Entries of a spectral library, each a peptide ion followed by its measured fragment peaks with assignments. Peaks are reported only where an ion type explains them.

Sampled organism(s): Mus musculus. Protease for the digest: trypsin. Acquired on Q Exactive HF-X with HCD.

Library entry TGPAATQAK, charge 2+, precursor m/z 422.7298
70.066 68 imm P | 74.061 18 a1 | 84.045 4 imm Q-NH3 | 84.082 22 imm K-NH3 | 129.103 48 y1-H2O
131.082 21 a2 | 147.113 20 y1 | 159.077 24 b2 | 218.150 9 y2 | 226.119 6 GPA internal
240.134 4 PAA internal | 256.130 7 b3 | 301.151 4 ATQ internal | 343.696 100 y7^2 | 346.209 3 y3
372.207 7 y8^2 | 413.729 4 prec-H2O^2 | 447.257 13 y4 | 518.294 36 y5 | 589.331 54 y6
668.377 2 y7-H2O | 686.383 18 y7 | 743.404 4 y8
Probability correct: 99%

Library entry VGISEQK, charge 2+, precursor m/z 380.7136
60.045 8 imm S | 72.081 100 imm V | 84.045 7 imm E-H2O | 84.081 10 imm K-NH3 | 86.097 54 imm L/I
101.071 7 imm Q | 129.102 22 a2 | 147.113 9 y1 | 157.097 13 b2 | 217.082 4 SE internal
257.160 6 y2-H2O | 258.144 11 y2-NH3 | 275.171 12 y2 | 345.140 4 SEQ internal | 386.201 4 y3-H2O
404.216 4 y3 | 491.246 23 y4 | 604.329 7 y5 | 661.351 38 y6
Probability correct: 99%

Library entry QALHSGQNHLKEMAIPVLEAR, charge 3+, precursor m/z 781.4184
172.107 20 a2 | 175.119 52 y1 | 182.092 16 b2-H2O | 200.103 21 b2 | 246.156 24 y2
251.149 7 LH internal | 295.175 6 b3-H2O | 313.186 13 b3 | 342.705 3 y6^2 | 375.195 3 y3
433.217 10 b4-NH3 | 478.228 9 b9-H2O^2 | 478.721 11 b9-NH3^2 | 487.231 10 b9^2 | 599.311 10 b11-NH3^2
628.852 10 y11^2 | 663.336 9 b12-H2O^2 | 663.831 10 b12-NH3^2 | 684.404 100 y6 | 775.746 66 prec-NH3^3
821.414 28 b15-NH3^2 | 868.527 23 y8 | 947.001 23 y17^2 | 999.567 25 y9 | 1015.536 22 y18^2
1128.608 36 y10 | 1256.703 28 y11
Probability correct: 99%

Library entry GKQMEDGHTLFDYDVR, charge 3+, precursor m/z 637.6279
136.076 31 imm Y | 175.119 41 y1 | 186.124 31 b2 | 195.088 24 GH internal | 274.188 100 y2
314.181 12 b3 | 428.191 11 b4-NH3 | 483.708 5 b9-H2O^2 | 552.281 16 y4 | 667.302 14 y5
799.348 11 y13^2 | 814.372 32 y6 | 854.382 10 y14-H2O^2 | 854.874 14 y14-NH3^2 | 927.457 20 y7
1028.488 40 y8
Probability correct: 99%